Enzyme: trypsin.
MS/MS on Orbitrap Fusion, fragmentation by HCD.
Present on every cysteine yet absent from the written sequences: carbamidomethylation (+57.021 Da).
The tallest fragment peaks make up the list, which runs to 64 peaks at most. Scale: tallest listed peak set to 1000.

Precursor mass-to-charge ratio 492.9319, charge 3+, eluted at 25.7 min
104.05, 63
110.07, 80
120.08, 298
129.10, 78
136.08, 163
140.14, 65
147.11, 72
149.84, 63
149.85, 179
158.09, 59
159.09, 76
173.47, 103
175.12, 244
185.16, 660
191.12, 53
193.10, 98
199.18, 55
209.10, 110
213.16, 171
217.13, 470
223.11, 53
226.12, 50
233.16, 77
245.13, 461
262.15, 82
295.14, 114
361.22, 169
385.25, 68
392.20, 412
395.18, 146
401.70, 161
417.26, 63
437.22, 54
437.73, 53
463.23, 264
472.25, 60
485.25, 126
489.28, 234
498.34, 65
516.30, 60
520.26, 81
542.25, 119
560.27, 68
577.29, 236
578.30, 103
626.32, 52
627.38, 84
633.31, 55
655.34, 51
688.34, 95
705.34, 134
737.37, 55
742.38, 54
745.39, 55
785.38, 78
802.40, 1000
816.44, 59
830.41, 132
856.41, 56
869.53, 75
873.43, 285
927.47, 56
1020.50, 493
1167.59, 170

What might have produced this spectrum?
1. VIPFFAPQCK(+114.04)R [0.99]

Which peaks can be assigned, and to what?
immonium F	120.08
y1-NH3+	158.09
y1+	175.12
a2+	185.16
b2+	213.16
int(PF-CO)	217.13
int(PQ)	226.12
int(PF)	245.13
int(FF)	295.14
int(PFF)	392.20
y5++	401.70
y2+	417.26
y6++	437.22
int(PFFA)	463.23
y3+	577.29
y4+	705.34
y5-NH3+	785.38
y5+	802.40
y6-NH3+	856.41
y6+	873.43
y7+	1020.50

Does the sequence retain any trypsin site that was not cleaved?
Zero missed sites.

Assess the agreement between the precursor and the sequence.
The m/z should be 492.9309 in theory, so the error is +2.1 ppm.

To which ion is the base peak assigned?
m/z 802.40 is assigned as y5+, that is, the last 5 residues (PQCKR), charge 1+.

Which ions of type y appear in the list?
y1, y2, y3, y4, y5, y6 and y7.